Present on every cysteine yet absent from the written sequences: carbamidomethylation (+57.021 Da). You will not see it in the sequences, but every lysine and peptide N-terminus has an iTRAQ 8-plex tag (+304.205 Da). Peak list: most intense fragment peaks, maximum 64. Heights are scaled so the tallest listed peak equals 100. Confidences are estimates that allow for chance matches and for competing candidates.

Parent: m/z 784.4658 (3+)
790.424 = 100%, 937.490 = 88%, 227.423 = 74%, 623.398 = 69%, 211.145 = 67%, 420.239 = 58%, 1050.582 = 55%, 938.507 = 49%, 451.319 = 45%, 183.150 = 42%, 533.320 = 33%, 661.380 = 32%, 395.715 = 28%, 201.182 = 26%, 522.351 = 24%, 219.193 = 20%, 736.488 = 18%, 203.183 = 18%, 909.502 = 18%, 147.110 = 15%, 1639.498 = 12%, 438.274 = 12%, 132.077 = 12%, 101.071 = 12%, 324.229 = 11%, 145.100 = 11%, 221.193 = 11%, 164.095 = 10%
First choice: DLQEFIPLINQITAK
Probability: 99%
Modifications: only the fixed ones
Elemental formula: C94[13C]14H179N25[15N]2O30
Theoretical neutral mass: 2350.3722 Da
Mass error: +1.5 ppm
Matched intensity: 71%
Cleavages seen: 10 of 14
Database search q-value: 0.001
Source protein: Exportin-T (XPOT, A0A452F514)
Protein positions: 738-752
Organism: Capra hircus
Neutral mass: 2350.376 Da
Order not fixed by the main ion series: P7-Q11
Fragment ions:
101.071,imm Q
183.150,internal IP-CO
211.145,internal IP
324.229,internal IPL
420.239,b1+
438.274,internal PLIN
451.319,y1+
522.351,y2+
533.320,b2+
623.398,y3+
661.380,b3+
736.488,y4+
790.424,b4+
909.502,a5+
937.490,b5+
1050.582,b6+

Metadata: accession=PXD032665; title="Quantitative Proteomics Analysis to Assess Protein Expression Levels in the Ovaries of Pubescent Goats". Sample species: Capra hircus. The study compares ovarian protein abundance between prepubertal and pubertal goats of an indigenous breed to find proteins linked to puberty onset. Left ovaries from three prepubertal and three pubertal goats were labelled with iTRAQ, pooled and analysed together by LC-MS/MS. Sample conditions: strain: Anhui white goat; material: ovary; itraq mix: prepubertal and pubertal ovaries. Proteolysis: trypsin. The measurements were made on Q Exactive HF.